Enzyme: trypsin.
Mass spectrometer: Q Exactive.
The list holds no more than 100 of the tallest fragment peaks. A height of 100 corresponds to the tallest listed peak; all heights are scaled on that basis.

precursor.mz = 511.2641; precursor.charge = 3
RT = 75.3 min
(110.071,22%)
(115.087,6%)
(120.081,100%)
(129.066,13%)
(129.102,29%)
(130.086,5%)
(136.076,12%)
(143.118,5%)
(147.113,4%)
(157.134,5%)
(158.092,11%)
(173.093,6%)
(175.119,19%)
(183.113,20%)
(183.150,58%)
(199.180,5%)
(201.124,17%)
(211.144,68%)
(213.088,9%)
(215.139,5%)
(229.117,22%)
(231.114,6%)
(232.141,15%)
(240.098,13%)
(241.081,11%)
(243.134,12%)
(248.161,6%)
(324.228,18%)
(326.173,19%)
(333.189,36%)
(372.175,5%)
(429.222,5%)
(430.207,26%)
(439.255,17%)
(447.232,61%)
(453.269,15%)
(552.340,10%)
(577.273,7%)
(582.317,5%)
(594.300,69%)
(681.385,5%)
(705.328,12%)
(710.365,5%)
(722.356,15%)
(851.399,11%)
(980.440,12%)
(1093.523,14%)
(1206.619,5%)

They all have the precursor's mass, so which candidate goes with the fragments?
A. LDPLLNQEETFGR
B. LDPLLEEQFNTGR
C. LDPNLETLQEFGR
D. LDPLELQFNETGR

Candidate B, LDPLLEEQFNTGR. Per candidate, the matched b and y ions number 9 for A, 15 for B, 5 for C and 10 for D.

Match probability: 99%
Annotation: y1 (175.119), y2 (232.141), y3 (333.189), y4 (447.232), y5 (594.300), y6 (722.356), y7 (851.399), y8 (980.440), y9 (1093.523), y10 (1206.619), b2 (229.117), b3 (326.173), b4 (439.255), b5 (552.340), b6 (681.385), y1-NH3 (158.092), y4-H2O (429.222), y4-NH3 (430.207), y5-NH3 (577.273), y6-NH3 (705.328), a2 (201.124), int(PL-CO) (183.150), int(PL) (211.144), int(DP) (213.088), int(LE-CO) (215.139), int(LE) (243.134), int(PLL) (324.228), int(LEE) (372.175), int(PLLE) (453.269), int(PLLEE) (582.317), imm. F (120.081)